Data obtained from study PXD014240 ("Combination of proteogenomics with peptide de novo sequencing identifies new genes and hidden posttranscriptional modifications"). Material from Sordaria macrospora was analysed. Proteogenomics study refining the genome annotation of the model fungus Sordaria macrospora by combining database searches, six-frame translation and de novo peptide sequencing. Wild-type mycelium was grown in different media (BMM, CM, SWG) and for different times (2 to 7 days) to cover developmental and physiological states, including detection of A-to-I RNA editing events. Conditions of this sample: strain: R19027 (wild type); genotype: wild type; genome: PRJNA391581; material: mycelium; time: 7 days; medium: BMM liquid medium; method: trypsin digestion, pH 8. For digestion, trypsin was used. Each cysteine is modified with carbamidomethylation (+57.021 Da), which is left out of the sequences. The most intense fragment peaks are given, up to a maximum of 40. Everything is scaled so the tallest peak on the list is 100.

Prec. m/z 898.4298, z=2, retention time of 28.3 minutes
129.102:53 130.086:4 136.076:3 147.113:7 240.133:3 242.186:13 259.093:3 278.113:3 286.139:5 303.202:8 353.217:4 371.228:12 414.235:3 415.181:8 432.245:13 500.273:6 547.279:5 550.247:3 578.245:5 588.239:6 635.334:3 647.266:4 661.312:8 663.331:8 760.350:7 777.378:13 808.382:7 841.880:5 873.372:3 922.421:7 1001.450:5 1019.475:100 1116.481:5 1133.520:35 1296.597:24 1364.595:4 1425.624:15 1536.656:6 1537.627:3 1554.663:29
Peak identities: 147.113 y1 +K; 303.202 y3 +GV; 432.245 y4 +E; 547.279 y5 +D; 661.312 y6 +N; 808.382 y7 +F; 922.421 y8 +N; 1019.475 y9 +P; 1133.520 y10 +N; 1296.597 y11 +Y; 1425.624 y12 +E; 1554.663 y13 +E; 841.880 y14 2+ +K; 242.186 b2 +LK; 371.228 b3 +E; 500.273 b4 +E; 663.331 b5 +Y; 777.378 b6 +N; 1364.595 b11; 129.102 y1-H2O; 130.086 y1-NH3; 414.235 y4-H2O; 1116.481 y10-NH3; 1536.656 y13-H2O; 1537.627 y13-NH3; 353.217 b3-H2O; 760.350 b6-NH3; 635.334 a5; 259.093 internal EE; 278.113 internal YN; 286.139 internal EGV; 550.247 internal KEEY; 588.239 internal PNFND; 136.076 imm Y
Top candidate: LKEEYNPNFNDEGVK
Reliability: 99%
Theoretical neutral mass: 1794.8424 Da
Error: +1.4 ppm
Share of listed intensity explained: 94%
Source protein: Glucosidase 2 subunit beta (SMACR_03320, A0A8S9A274)
Precursor neutral mass: 1794.845 Da
Residues the ladder does not order: G13-V14